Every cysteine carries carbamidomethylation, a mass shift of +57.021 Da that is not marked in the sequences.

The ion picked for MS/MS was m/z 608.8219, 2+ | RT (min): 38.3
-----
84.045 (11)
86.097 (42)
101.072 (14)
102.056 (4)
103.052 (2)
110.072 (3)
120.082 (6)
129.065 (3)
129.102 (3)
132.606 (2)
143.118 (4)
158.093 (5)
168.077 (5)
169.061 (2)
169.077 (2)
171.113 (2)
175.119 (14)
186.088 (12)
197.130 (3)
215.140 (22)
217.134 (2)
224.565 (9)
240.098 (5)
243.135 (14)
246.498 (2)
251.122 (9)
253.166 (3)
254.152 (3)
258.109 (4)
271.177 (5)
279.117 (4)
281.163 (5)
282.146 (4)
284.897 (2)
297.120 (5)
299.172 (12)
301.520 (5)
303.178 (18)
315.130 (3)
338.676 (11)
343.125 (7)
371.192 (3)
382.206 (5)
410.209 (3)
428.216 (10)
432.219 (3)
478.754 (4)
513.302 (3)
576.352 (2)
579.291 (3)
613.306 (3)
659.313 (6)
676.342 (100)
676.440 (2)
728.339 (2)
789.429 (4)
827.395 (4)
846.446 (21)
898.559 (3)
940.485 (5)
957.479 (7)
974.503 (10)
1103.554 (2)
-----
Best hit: LEQGIPFEQR
ID confidence: 99%
Competing matches: n/a
Modified residues: none
Calculated mass: 1215.6248 Da
Precursor mass error: +3.7 ppm
Share of listed intensity explained: 77%
Bond coverage: 9 of 9
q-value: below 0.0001
Residues whose order the peaks leave open: none
Fragment ions: 84.045 Imm-E-H2O | 86.097 Imm-L/I | 101.072 Imm-Q | 102.056 Imm-E | 120.082 Imm-F | 143.118 int GI-CO | 158.093 y1-NH3 | 171.113 int GI | 175.119 y1 | 186.088 int QG | 215.140 a2 | 240.098 int EQ-H2O | 243.135 b2 | 258.109 int EQ | 297.120 int EQG-H2O | 299.172 int QGI | 303.178 y2 | 315.130 int EQG | 338.676 y5++ | 371.192 b3 | 410.209 b4-H2O | 428.216 b4 | 432.219 y3 | 478.754 y8-H2O++ | 579.291 y4 | 659.313 y5-NH3 | 676.342 y5 | 789.429 y6 | 846.446 y7 | 957.479 y8-NH3 | 974.503 y8 | 1103.554 y9

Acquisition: Sample from Streptomyces peucetius subsp. caesius. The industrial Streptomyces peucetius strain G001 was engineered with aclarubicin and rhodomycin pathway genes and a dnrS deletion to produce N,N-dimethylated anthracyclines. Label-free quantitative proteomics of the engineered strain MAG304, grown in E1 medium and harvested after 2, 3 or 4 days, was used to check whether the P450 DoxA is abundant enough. The digesting enzyme was trypsin. The instrument in this experiment was Q Exactive HF; ions were fragmented by HCD.